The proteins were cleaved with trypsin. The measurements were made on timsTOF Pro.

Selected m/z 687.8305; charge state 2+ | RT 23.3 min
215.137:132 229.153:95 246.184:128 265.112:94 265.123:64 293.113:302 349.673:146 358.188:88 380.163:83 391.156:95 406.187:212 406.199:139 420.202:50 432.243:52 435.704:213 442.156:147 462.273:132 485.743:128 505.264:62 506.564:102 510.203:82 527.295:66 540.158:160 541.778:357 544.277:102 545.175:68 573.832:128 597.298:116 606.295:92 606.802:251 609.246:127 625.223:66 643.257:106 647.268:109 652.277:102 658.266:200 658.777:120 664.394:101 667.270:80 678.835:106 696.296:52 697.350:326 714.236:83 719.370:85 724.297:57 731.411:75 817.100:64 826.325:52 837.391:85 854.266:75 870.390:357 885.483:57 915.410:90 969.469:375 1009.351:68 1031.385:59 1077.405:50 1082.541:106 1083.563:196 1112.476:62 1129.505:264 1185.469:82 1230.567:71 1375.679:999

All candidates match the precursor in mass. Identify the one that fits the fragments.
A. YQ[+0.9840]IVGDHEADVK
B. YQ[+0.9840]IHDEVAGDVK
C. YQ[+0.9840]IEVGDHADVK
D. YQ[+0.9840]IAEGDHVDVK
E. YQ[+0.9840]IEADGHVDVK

YQ[+0.9840]IVGDHEADVK (A). Number of matched b and y ions: 12 for A, 7 for B, 8 for C, 7 for D and 7 for E.

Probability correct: 0.99
Matched peaks:
| m/z | ion |
|---|---|
| 229.153 | y2-NH3 |
| 246.184 | y2 |
| 265.123 | a2 |
| 293.113 | b2 |
| 349.673 | y6^2+ |
| 406.199 | b3 |
| 432.243 | y4 |
| 435.704 | y8^2+ |
| 505.264 | b4 |
| 541.778 | y10^2+ |
| 544.277 | b5-H2O |
| 597.298 | y11-H2O^2+ |
| 606.295 | y11^2+ |
| 678.835 | parent-H2O^2+ |
| 870.390 | y8 |
| 969.469 | y9 |
| 1082.541 | y10 |